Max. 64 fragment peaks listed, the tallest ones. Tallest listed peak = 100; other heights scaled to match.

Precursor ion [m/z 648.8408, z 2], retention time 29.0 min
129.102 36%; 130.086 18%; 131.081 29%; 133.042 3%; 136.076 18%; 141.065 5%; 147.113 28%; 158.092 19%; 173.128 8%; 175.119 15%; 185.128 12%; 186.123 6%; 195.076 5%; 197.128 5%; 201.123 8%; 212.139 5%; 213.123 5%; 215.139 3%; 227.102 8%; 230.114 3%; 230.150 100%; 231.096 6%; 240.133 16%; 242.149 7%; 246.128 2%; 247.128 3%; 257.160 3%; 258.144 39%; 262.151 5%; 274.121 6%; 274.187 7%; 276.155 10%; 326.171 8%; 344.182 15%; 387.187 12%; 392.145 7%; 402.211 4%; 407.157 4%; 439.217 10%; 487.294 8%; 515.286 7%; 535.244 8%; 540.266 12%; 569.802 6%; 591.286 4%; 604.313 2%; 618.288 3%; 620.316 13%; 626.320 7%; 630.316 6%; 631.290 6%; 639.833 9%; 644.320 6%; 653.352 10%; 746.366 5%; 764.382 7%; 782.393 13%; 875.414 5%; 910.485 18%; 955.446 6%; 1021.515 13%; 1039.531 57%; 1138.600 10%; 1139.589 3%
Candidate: (+57.02)-TVEKELTYEK (0.90)
Mods: carbamidomethylation on the N-terminus; Theoretical neutral mass: 1295.6609 Da; Precursor mass error: +4.7 ppm; Bond coverage: 9 of 9; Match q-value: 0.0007; Protein's organism: Homo sapiens
Marked peaks:
147.113  y1
276.155  y2
439.217  y3
540.266  y4
653.352  y5
782.393  y6
910.485  y7
1039.531  y8
1138.600  y9
569.802  y9++
258.144  b2
387.187  b3
515.286  b4
644.320  b5
1021.515  b8
129.102  y1-H2O
130.086  y1-NH3
764.382  y6-H2O
240.133  b2-H2O
131.081  a1
230.150  a2
639.833  prec-H2O++
197.128  LT-H2O internal
215.139  LT internal
326.171  ELT-H2O internal
344.182  ELT internal
136.076  immonium Y

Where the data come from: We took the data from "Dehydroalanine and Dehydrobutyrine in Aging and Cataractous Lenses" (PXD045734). Biological source: Homo sapiens. Experimental condition: material: lens fiber cells; extract: urea-insoluble fraction; lens region: inner nucleus. The protein sample was treated with trypsin for digestion. Setup: Q Exactive, HCD.